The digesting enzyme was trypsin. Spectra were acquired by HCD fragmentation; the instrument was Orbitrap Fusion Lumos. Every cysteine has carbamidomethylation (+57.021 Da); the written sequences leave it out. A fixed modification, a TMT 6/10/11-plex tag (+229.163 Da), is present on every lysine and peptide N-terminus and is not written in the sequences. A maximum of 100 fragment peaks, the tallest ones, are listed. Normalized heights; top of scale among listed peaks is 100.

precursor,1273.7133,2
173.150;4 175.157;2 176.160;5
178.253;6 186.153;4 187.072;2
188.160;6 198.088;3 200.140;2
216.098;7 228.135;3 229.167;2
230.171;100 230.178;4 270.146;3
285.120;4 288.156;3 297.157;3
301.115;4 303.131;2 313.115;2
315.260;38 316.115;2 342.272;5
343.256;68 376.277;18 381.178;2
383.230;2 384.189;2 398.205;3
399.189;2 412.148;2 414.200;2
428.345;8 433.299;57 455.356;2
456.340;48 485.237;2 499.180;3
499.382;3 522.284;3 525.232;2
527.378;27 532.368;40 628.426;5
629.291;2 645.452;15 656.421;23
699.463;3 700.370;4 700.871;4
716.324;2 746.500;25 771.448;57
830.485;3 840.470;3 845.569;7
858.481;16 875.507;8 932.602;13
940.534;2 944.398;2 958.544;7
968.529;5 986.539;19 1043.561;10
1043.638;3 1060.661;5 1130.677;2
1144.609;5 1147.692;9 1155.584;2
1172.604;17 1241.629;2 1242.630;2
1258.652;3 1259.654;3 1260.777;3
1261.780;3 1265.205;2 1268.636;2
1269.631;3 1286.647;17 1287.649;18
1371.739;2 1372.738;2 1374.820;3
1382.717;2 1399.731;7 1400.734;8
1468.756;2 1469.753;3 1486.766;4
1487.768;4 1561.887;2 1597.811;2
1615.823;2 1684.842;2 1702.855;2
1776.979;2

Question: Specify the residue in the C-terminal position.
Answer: The residue is lysine (K).

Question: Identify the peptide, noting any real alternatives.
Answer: IIAEDSQGENLSQSVTIVGK
Posterior probability: 0.99
Could also be: none

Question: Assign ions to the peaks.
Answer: 187.07 = internal-GE, 198.09 = internal-SQ-H2O, 200.14 = internal-NL-CO, 216.10 = internal-SQ, 228.14 = internal-NL, 230.17 = tag ion, 270.15 = internal-SVT-H2O, 285.12 = internal-SQS-H2O, 288.16 = internal-SVT, 301.12 = internal-GEN, 303.13 = internal-SQS, 315.26 = a1, 316.12 = internal-AED, 343.26 = b1, 376.28 = y1, 414.20 = internal-GENL, 428.35 = a2, 433.30 = y2, 456.34 = b2, 499.38 = a3, 527.38 = b3, 532.37 = y3, 628.43 = y4-NH3, 645.45 = y4, 656.42 = b4, 746.50 = y5, 771.45 = b5, 830.49 = a6, 840.47 = b6-H2O, 845.57 = y6, 858.48 = b6, 932.60 = y7, 958.54 = a7, 968.53 = b7-H2O, 986.54 = b7, 1043.56 = b8, 1043.64 = y8-NH3, 1060.66 = y8, 1130.68 = y9-NH3, 1144.61 = a9, 1147.69 = y9, 1155.58 = b9-NH3, 1172.60 = b9, 1258.65 = a10, 1259.65 = a10 iso1, 1260.78 = y10, 1261.78 = y10 iso1, 1265.21 = p-NH3++, 1268.64 = b10-H2O, 1269.63 = b10-NH3, 1286.65 = b10, 1287.65 = b10 iso1, 1371.74 = a11, 1372.74 = a11 iso1, 1374.82 = y11, 1382.72 = b11-NH3, 1399.73 = b11, 1400.73 = b11 iso1, 1468.76 = b12-H2O, 1486.77 = b12, 1487.77 = b12 iso1, 1597.81 = b13-NH3, 1684.84 = b14-NH3

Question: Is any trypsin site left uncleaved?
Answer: Zero.

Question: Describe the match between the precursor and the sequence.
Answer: With a calculated m/z of 1273.7075, the error comes to +4.5 ppm.